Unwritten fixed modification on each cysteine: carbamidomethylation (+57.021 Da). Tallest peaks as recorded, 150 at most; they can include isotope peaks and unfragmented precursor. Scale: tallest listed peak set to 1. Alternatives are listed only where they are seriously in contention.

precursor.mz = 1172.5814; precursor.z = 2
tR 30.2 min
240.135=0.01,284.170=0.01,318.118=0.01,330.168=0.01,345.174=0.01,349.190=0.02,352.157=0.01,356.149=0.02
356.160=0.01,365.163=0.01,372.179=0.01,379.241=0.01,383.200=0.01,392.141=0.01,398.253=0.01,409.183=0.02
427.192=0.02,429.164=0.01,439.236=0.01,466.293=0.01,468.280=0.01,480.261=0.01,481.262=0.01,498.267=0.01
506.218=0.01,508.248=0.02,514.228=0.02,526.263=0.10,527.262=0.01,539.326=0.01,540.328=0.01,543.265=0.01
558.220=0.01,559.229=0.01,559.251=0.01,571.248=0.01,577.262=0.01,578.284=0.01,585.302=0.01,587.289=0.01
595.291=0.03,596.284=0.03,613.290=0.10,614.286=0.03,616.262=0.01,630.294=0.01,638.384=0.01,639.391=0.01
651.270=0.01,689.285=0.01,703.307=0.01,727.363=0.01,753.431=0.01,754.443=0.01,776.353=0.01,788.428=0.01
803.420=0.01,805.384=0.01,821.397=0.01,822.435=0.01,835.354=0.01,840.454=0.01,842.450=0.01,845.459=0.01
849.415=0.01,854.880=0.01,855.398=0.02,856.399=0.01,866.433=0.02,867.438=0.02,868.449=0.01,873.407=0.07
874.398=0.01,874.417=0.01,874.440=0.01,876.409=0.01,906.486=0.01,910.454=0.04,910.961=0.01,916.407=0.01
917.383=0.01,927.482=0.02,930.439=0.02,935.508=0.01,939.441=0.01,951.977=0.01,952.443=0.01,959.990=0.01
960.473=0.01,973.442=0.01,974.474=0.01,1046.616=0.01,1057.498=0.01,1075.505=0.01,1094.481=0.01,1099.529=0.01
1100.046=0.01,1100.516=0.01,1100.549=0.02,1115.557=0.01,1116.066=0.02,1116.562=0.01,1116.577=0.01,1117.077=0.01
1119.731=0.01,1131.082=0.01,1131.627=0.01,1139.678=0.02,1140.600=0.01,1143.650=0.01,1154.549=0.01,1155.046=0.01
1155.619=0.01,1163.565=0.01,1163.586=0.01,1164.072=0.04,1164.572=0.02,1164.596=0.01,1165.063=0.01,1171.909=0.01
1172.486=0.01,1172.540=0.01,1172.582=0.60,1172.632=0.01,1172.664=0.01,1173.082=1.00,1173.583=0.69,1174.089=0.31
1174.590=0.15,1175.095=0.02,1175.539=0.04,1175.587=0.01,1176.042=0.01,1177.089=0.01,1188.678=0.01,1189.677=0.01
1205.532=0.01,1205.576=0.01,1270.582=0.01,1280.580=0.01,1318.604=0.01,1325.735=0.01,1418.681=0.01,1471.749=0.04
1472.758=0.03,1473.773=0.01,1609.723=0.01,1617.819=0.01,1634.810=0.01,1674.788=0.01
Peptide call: GGPGSAVSPYPSFNVSSDVAALHK [99%]
Modifications: none | Bonds covered: 16 of 23 | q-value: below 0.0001 | Order not fixed by the main ion series: P3-S5, P11-S12, D18-V19, A20-L22
Assignments:
284.170 y2
539.326 y5
753.431 y7
840.454 y8
927.482 y9
1140.600 y11
1471.749 y14
1634.810 y15
866.433 y16++
1115.557 y22++
356.160 b5
427.192 b6
526.263 b7
613.290 b8
873.407 b10
1057.498 b12
1318.604 b14
1099.529 b23++
379.241 y3-H2O
822.435 y8-H2O
910.454 y9-NH3
727.363 y14-H2O++
409.183 b6-H2O
508.248 b7-H2O
595.291 b8-H2O
855.398 b10-H2O
952.443 b11-H2O
498.267 a7
1163.586 p-H2O++
1164.072 p-NH3++
1172.582 p++
345.174 int SAVS
527.262 b7 isotope
856.399 b10-H2O isotope
874.417 b10 isotope
1116.066 y22++ isotope
1116.562 y22++ 2nd isotope
1116.577 y22++ 2nd isotope
1117.077 y22++ 3rd isotope
1164.572 p-NH3++ isotope
1165.063 p-NH3++ 2nd isotope
1173.082 p++ isotope
1173.583 p++ 2nd isotope
1174.089 p++ 3rd isotope
1472.758 y14 isotope
1473.773 y14 2nd isotope

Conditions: Sampled organism(s): Mus musculus. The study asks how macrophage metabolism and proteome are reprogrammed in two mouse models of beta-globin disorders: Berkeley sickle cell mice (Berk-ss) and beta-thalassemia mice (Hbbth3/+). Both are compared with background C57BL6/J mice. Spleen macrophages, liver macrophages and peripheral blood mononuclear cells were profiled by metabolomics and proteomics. The sample: material: spleen macrophages; health: beta-thalassemia; genotype: Hbbth3/+ (heterozygous beta1/beta2 globin deletion). The digest was prepared with trypsin. Spectra from timsTOF Pro 2.